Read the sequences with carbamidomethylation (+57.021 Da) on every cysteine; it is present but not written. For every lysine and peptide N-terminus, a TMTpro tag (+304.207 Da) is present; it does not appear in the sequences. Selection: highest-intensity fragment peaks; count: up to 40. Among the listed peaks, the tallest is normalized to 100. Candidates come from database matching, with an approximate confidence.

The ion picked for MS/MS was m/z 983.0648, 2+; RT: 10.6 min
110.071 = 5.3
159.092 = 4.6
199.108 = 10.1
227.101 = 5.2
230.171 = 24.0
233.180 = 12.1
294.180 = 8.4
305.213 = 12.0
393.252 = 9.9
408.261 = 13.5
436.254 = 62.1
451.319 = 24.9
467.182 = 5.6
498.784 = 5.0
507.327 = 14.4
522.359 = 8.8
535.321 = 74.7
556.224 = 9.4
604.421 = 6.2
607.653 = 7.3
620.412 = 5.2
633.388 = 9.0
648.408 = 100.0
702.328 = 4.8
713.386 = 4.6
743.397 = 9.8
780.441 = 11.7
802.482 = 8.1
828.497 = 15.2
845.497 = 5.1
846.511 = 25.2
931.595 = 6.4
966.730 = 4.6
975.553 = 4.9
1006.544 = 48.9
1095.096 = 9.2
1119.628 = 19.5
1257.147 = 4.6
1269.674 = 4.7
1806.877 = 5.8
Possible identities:
1) MVLPTIPEEEAK | confident, 99%
Calculated monoisotopic mass: 1964.1149 Da
Matched intensity: 74%
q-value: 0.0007
From protein: Peroxiredoxin-6 (PRDX6, P30041)
Protein positions: 188-199
Species: Homo sapiens
Ion assignments:
ion	m/z
y1	451.319
y2	522.359
y4	780.441
y6	1006.544
y7	1119.628
b1	436.254
b2	535.321
b3	648.408
b5	846.511
y3-H2O	633.388
b5-H2O	828.497
a1	408.261
a2	507.327
a3	620.412
PT internal	199.108
PE internal	227.101
PEEEA internal	556.224
intact tag	305.213

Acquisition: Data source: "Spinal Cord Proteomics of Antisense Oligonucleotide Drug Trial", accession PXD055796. The sample under study is from Homo sapiens. Experimental condition: run type: fraction series; material: spinal cord tissue; extract: high-pH reversed-phase peptide fraction; fraction: 87. The sample was digested using trypsin. Instrument: Orbitrap Astral, HCD.